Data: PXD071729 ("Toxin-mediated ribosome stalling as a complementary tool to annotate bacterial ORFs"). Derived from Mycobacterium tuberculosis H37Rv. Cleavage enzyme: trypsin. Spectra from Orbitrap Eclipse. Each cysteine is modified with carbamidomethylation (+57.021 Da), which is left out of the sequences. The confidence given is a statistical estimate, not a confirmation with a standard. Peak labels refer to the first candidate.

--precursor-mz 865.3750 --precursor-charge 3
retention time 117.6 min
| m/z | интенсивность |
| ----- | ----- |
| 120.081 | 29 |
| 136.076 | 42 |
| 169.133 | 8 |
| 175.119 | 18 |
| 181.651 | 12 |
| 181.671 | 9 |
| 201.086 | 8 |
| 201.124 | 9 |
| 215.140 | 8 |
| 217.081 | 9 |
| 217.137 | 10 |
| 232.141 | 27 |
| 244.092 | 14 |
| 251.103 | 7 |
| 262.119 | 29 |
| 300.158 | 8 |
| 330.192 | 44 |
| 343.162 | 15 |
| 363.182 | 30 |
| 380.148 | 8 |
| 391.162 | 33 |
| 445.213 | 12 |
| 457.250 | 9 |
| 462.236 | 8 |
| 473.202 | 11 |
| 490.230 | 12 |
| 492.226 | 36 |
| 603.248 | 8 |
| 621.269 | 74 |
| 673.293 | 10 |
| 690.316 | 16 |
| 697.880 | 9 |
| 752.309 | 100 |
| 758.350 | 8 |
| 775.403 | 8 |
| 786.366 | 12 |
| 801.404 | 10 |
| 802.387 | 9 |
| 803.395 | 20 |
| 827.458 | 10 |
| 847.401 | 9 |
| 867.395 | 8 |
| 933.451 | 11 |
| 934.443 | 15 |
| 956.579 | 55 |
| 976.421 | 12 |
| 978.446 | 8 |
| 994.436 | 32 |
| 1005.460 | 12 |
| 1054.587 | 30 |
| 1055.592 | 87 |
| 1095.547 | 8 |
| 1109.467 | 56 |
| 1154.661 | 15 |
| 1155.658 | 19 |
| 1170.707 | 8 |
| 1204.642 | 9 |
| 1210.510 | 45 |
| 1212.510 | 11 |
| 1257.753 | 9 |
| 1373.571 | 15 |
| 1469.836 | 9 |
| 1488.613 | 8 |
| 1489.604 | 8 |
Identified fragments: 175.12 [y1] | 232.14 [y2] | 363.18 [y3] | 492.23 [y4] | 621.27 [y5] | 752.31 [y6] | 994.44 [y8] | 1109.47 [y9] | 1210.51 [y10] | 1373.57 [y11] | 1488.61 [y12] | 262.12 [b2] | 391.16 [b3] | 490.23 [b4] | 690.32 [b6] | 803.40 [b7] | 934.44 [b8] | 976.42 [y8-H2O] | 473.20 [b4-NH3] | 673.29 [b6-NH3] | 786.37 [b7-NH3] | 462.24 [a4] | 775.40 [a7] | 201.09 [AE internal] | 217.08 [TD internal] | 244.09 [NE internal] | 300.16 [EVA internal] | 343.16 [NEV internal] | 380.15 [TDY internal] | 445.21 [AELM internal] | 120.08 [Imm-F] | 136.08 [Imm-Y] | 1489.60 [y12 13C]
Candidates, best first:
  FNEVAELMATDYTDELMEEMGR [99%]
Elemental formula: C109H168N26O41S3; Mass error: +0.4 ppm; Matched intensity: 62%; Bond coverage: 17 of 21; Source protein: Energy-dependent translational throttle protein EttA (ettA, P9WQK3); Taxon: Mycobacterium tuberculosis; Precursor neutral mass: 2593.103 Da